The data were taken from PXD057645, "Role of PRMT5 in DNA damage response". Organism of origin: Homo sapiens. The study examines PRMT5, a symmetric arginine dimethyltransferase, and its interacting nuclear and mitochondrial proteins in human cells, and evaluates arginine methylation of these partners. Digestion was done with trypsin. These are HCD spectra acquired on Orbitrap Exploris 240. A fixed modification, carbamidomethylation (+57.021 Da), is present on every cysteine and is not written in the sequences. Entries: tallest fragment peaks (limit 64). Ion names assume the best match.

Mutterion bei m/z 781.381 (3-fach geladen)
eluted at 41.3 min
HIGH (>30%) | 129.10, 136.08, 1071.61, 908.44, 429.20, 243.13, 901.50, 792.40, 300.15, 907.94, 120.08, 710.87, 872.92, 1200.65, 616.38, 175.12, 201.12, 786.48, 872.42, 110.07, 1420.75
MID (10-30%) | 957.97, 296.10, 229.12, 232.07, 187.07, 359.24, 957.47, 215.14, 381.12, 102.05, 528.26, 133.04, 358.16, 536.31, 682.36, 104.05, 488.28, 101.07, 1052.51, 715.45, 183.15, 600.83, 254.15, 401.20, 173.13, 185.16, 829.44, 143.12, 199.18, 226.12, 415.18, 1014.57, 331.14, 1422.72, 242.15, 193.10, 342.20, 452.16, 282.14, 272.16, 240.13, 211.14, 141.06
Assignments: {"y1 +R": 175.12, "y3 +AL": 359.24, "y4 +E": 488.28, "y5 +K": 616.38, "y6 +V": 715.45, "y7 +A": 786.48, "y8 +D": 901.50, "y10 +GI": 1071.61, "y10++": 536.31, "y11 +E": 1200.65, "y11++": 600.83, "y12++ +Y": 682.36, "y13 +G": 1420.75, "y13++": 710.87, "y14++ +Y": 792.40, "y15++ +C": 872.42, "y16++ +A": 907.94, "y17++ +V": 957.47, "b2 +AD": 187.07, "b3 +I": 300.15, "b4 +E": 429.20, "b5 +V": 528.26, "b3-H2O": 282.14, "a3": 272.16, "a4": 401.20, "int. DI-CO": 201.12, "int. IE-CO": 215.14, "int. DI": 229.12, "int. AC": 232.07, "int. IE": 243.13, "int. VAC": 331.14, "int. IEV": 342.20, "int. DIE": 358.16, "int. CYG": 381.12, "int. EGID": 415.18, "int. ACYG": 452.16, "imm. E": 102.05, "imm. C(cam)": 133.04, "imm. Y": 136.08, "y15++ 13C": 872.92, "y16++ 13C": 908.44, "y17++ 13C": 957.97}
Putative IDs: {"ADIEVACYGYEGIDAVKEALR": "99%"}
Mods: only the fixed ones | Molecular formula: C102H160N26O35S | Share of listed intensity explained: 74% | Protein: Eukaryotic translation initiation factor 2 subunit 1 (EIF2S1, P05198) | Residues: 193-213 | Protein's organism: Homo sapiens